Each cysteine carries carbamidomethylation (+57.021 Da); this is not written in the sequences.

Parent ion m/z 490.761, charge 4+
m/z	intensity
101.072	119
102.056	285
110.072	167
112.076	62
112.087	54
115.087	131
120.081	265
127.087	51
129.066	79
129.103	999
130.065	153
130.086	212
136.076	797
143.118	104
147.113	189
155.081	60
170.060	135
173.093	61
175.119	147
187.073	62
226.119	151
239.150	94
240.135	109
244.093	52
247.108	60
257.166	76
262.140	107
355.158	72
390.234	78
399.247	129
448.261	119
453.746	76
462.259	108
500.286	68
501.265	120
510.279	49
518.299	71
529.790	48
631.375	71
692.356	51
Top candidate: RKNPQEGLYNELQKDK (high)
Calculated mass: 1959.0174 Da
Bond coverage: 7 of 15
Protein match: T-cell surface glycoprotein CD3 zeta chain (CD247, P20963)
Protein's organism: Homo sapiens
Peak annotations:
101.072	119	immonium Q
102.056	285	immonium E
110.072	167	unassigned
112.076	62	unassigned
112.087	54	immonium R-NH3
115.087	131	unassigned
120.081	265	unassigned
127.087	51	unassigned
129.066	79	unassigned
129.103	999	y1-H2O
130.065	153	unassigned
130.086	212	y1-NH3
136.076	797	immonium Y
143.118	104	unassigned
147.113	189	y1
155.081	60	unassigned
170.060	135	unassigned
173.093	61	unassigned
175.119	147	unassigned
187.073	62	unassigned
226.119	151	unassigned
239.150	94	unassigned
240.135	109	unassigned
244.093	52	unassigned
247.108	60	unassigned
257.166	76	unassigned
262.140	107	y2
355.158	72	int. PQE
390.234	78	y3
399.247	129	b3
448.261	119	unassigned
453.746	76	b8-NH3^2
462.259	108	b8^2
500.286	68	y4-H2O
501.265	120	y4-NH3
510.279	49	unassigned
518.299	71	y4
529.790	48	unassigned
631.375	71	y5
692.356	51	unassigned

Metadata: The sample originates from Homo sapiens. Conditions of this sample: material: peripheral blood mononuclear cells; treatment: inflammatory stimulation plus dexamethasone; extract: nuclear proteins; method: Q Exactive LC-MS/MS. Enzyme: trypsin. The technique used to fragment the peptides was HCD.